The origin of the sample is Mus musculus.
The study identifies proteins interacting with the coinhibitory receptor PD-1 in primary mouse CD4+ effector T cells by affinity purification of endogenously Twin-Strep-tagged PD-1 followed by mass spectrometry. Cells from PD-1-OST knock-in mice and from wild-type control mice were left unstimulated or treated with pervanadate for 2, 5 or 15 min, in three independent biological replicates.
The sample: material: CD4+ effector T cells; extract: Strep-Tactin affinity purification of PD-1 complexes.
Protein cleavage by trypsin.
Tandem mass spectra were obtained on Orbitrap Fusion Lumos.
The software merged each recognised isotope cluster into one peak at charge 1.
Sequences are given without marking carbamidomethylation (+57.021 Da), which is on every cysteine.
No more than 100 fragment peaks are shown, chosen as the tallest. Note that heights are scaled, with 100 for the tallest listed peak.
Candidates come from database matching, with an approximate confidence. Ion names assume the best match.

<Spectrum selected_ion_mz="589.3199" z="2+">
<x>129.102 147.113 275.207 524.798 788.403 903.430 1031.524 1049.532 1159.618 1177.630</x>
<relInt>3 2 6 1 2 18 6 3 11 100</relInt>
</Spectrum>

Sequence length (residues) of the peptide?
9 residues.

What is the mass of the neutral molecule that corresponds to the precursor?
Take the m/z, subtract 1.00728, multiply what remains by 2, and you get 1176.625 Da.

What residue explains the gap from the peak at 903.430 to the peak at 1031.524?
The separation is 128.094, consistent with lysine (K) at residue mass 128.095.

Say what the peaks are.
147.11 y1; 275.21 y2; 524.80 y8 2+; 788.40 b6; 903.43 b7; 1031.52 b8; 129.10 y1-H2O; 1177.63 parent

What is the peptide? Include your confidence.
1) ERFQNLDKK, 99%

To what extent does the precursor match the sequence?
A theoretical m/z of 589.3198 puts the error at +0.1 ppm.